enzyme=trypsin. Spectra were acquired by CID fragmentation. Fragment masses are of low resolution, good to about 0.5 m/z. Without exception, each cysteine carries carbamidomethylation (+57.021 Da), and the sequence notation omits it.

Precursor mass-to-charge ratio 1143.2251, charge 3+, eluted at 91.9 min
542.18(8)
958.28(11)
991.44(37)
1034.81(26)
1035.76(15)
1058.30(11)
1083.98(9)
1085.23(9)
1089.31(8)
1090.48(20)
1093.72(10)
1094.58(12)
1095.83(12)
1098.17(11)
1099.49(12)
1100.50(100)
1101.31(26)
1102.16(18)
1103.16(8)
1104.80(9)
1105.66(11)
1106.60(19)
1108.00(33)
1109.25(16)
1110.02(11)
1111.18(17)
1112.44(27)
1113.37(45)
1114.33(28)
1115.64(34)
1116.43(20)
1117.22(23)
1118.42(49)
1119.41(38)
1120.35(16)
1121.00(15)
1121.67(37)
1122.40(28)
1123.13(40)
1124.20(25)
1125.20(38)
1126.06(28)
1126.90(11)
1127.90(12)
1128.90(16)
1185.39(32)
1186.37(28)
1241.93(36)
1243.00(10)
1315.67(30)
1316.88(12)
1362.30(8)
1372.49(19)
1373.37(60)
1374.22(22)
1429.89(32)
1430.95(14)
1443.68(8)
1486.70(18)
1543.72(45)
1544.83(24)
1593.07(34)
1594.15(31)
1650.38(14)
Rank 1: NQVDLLDFIDWSGLECLNQSSNHSIPNALK
Confidence: very likely
PTMs: only the fixed ones | Molecular formula: C149H231N41O50S | Calculated monoisotopic mass: 3426.6514 Da | Mass error: +0.6 ppm | Explained intensity: 22% | Bonds covered: 8 of 29 | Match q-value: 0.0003 | Observed mass: 3426.653 Da
Fragment matches:
m/z 991.44: y18++ or y26+++
m/z 1185.39: y21++
m/z 1241.93: y22++
m/z 1315.67: y23++
m/z 1373.37: y24++
m/z 1429.89: y25++
m/z 1443.68: b25++
m/z 1486.70: b13-NH3+ or y26++
m/z 1543.72: y27++
m/z 1593.07: y28++